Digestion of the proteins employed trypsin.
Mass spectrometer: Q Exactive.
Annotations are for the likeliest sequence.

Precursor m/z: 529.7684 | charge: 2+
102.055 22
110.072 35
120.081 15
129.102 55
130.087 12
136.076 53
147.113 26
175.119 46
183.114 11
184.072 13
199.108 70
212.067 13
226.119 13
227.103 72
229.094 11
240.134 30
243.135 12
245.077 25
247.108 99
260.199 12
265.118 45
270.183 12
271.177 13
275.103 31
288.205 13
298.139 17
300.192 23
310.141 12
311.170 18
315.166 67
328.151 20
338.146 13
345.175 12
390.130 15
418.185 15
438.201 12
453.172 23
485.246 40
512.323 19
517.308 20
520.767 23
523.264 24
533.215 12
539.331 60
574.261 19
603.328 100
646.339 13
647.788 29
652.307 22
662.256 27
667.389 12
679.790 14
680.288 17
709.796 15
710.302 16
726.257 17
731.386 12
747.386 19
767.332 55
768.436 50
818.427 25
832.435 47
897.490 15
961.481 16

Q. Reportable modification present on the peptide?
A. Yes: oxidation on M7.

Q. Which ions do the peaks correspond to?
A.
y1: 175.12
y5: 603.33
y6: 731.39
y7: 832.44
y8: 961.48
b2: 227.10
b3: 328.15
y5-CH4SO: 539.33
y6-CH4SO: 667.39
y7-CH4SO: 768.44
b3-H2O: 310.14
b4-H2O: 438.20
a2: 199.11
precursor-H2O²⁺: 520.77
imm. E: 102.06

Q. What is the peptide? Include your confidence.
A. PETQPIM(ox)AR, probability 0.99

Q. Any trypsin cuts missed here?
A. No missed cleavages.